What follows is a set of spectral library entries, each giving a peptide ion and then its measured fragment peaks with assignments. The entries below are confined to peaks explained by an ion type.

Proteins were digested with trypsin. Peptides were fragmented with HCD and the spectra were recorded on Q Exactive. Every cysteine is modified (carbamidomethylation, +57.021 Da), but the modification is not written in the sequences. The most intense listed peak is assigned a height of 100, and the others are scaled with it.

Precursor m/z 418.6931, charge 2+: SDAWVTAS
60.045 34 a1
72.081 48 imm(V)
74.061 18 imm(T)
88.040 10 y1-H2O
106.050 100 y1
159.076 16 y2-H2O
159.092 44 imm(W)
175.071 16 a2
177.087 32 y2
203.066 25 b2
260.124 11 y3-H2O
274.103 15 b3
359.194 6 y4-H2O
387.200 9 internal-WVT
432.186 7 a4
460.181 11 b4
559.249 4 b5
Assignment confidence: firm, 98%

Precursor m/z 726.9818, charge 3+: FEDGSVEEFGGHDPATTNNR
175.119 7 y1
242.076 5 internal-DGS-H2O
249.123 100 a2
260.087 14 internal-DGS
277.118 46 b2
373.172 6 internal-GSVE
392.145 12 b3
504.253 10 y4
513.243 5 y9++
570.263 9 y11++
605.300 11 y5
643.797 19 y12++
699.312 6 y13-H2O++
708.319 14 y13++
763.835 10 y14-H2O++
764.329 11 y14-NH3++
772.840 35 y14++
773.392 93 y7
822.373 27 y15++
865.892 13 y16++
885.392 6 y17-H2O++
888.417 22 y8
894.401 35 y17++
942.911 15 y18-H2O++
951.915 98 y18++
1007.432 12 y19-H2O++
1016.432 21 y19++
1025.471 8 y9
1082.497 7 y10
1139.517 20 y11
1286.589 10 y12
1415.628 5 y13
Assignment confidence: firm, 99%

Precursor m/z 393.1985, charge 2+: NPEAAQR
70.066 100 imm(P)
87.056 12 a1
102.056 2 imm(E)
175.119 32 y1
184.108 12 a2
195.076 26 b2-NH3
199.108 13 internal-PE-CO
212.102 14 b2
227.102 13 internal-PE
286.152 7 y2-NH3
303.177 36 y2
324.117 11 b3-NH3
327.172 14 y6-H2O++
336.177 86 y6++
341.141 2 b3
357.189 3 y3-NH3
374.214 30 y3
384.191 3 precursor-H2O++
384.684 3 precursor-NH3++
445.251 73 y4
556.283 32 y5-H2O
574.293 45 y5
671.348 6 y6
Assignment confidence: firm, 99%